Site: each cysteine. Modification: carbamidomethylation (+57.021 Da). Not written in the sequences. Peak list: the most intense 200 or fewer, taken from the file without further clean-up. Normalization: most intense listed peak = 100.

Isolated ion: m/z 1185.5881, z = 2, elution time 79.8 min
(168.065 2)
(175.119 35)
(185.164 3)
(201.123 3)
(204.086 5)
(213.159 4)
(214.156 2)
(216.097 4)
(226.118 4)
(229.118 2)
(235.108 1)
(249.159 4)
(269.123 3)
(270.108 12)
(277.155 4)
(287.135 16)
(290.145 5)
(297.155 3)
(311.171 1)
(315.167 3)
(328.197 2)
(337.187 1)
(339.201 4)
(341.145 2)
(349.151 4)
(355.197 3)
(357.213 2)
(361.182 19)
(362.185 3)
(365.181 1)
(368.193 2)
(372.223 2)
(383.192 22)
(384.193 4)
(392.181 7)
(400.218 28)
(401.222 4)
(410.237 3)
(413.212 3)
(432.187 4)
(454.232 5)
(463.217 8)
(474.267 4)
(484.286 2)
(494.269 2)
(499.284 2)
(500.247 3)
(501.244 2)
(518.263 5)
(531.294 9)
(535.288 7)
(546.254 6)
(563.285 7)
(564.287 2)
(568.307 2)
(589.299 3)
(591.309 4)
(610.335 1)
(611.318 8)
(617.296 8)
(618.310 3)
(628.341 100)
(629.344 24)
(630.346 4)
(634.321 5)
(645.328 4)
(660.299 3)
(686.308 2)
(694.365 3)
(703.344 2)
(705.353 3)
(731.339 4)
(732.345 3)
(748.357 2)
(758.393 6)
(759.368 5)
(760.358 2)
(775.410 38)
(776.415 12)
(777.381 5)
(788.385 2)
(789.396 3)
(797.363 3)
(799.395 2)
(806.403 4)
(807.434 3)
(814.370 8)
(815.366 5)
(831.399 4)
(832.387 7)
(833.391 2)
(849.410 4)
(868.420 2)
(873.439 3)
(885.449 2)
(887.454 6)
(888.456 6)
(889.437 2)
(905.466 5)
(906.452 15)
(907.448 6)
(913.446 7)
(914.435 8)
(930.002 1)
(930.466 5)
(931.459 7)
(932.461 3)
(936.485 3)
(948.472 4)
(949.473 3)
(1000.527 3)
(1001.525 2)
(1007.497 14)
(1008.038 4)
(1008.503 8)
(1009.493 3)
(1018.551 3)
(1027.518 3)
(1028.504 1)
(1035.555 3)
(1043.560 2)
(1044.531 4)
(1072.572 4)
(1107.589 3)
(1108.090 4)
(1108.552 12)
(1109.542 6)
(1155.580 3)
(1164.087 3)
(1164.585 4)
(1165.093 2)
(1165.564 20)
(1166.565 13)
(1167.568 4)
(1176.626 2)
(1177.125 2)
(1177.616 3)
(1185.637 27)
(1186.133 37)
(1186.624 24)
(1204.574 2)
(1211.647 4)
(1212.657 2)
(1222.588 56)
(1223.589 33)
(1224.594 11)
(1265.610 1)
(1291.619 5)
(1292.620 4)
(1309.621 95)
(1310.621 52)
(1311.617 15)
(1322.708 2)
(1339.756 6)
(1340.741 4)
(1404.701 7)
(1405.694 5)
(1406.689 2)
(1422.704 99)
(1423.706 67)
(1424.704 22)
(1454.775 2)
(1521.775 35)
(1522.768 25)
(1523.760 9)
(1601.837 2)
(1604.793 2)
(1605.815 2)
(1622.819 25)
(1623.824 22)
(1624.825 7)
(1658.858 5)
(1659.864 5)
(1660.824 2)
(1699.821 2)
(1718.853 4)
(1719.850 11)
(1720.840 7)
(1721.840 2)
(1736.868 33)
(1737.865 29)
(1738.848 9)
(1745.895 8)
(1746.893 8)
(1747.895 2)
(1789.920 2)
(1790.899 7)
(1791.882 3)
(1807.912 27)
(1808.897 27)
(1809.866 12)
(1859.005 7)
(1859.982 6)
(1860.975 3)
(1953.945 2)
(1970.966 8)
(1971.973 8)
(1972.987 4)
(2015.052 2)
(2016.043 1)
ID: K[+43.0058]DLYANTVLSGGTTMFPGIADR
ID confidence: fair, 80%
Alternatives: [+43.0058]-KDLYANTVLSGGTTMFPGIADR [speculative, 10%]
Too few site-determining ions to place the modification firmly.
Observed mass: 2369.162 Da
Fragment ions (best match):
- 175.119: y1
- 290.145: y2
- 361.182: y3
- 474.267: y4
- 531.294: y5
- 628.341: y6
- 775.410: y7
- 906.452: y8
- 1007.497: y9
- 1108.552: y10
- 1165.564: y11
- 1222.588: y12
- 1309.621: y13
- 1422.704: y14
- 1521.775: y15
- 1622.819: y16
- 1736.868: y17
- 1807.912: y18
- 1970.966: y19
- 287.135: b2
- 400.218: b3
- 563.285: b4
- 634.321: b5
- 748.357: b6
- 849.410: b7
- 948.472: b8
- 610.335: y6-H2O
- 611.318: y6-NH3
- 1204.574: y12-H2O
- 1291.619: y13-H2O
- 1404.701: y14-H2O
- 703.344: y14-NH3²⁺
- 1718.853: y17-H2O
- 1719.850: y17-NH3
- 1953.945: y19-NH3
- 269.123: b2-H2O
- 270.108: b2-NH3
- 383.192: b3-NH3
- 546.254: b4-NH3
- 617.296: b5-NH3
- 731.339: b6-NH3
- 831.399: b7-H2O
- 832.387: b7-NH3
- 930.466: b8-H2O
- 931.459: b8-NH3
- 1043.560: b9-H2O
- 1044.531: b9-NH3
- 372.223: a3
- 535.288: a4
- 185.164: internal VL-CO
- 201.123: internal TV
- 213.159: internal VL
- 216.097: internal NT
- 229.118: internal DL
- 235.108: internal YA
- 249.159: internal LY-CO
- 277.155: internal LY
- 297.155: internal NTV-H2O
- 315.167: internal NTV
- 339.201: internal PGIA
- 349.151: internal YAN
- 357.213: internal VLSG
- 392.181: internal DLY
- 454.232: internal PGIAD
- 463.217: internal DLYA
- 362.185: y3 M+1
- 384.193: b3-NH3 M+1
- 401.222: b3 M+1
- 564.287: b4 M+1
- 629.344: y6 M+1
- 630.346: y6 M+2
- 732.345: b6-NH3 M+1
- 776.415: y7 M+1
- 833.391: b7-NH3 M+1
- 907.448: y8 M+1
- 932.461: b8-NH3 M+1
- 949.473: b8 M+1
- 1008.503: y9 M+1
- 1166.565: y11 M+1
- 1167.568: y11 M+2
- 1223.589: y12 M+1
- 1224.594: y12 M+2
- 1292.620: y13-H2O M+1
- 1310.621: y13 M+1
- 1311.617: y13 M+2
- 1405.694: y14-H2O M+1
- 1406.689: y14-H2O M+2
- 1423.706: y14 M+1
- 1424.704: y14 M+2
- 1522.768: y15 M+1
- 1523.760: y15 M+2
- 1623.824: y16 M+1
- 1624.825: y16 M+2
- 1720.840: y17-NH3 M+1
- 1721.840: y17-NH3 M+2
- 1737.865: y17 M+1
- 1971.973: y19 M+1
- 1972.987: y19 M+2

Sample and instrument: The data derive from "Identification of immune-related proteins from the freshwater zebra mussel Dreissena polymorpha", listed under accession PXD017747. Source organism: Dreissena polymorpha. The digest was prepared with trypsin. Acquired on Q Exactive HF.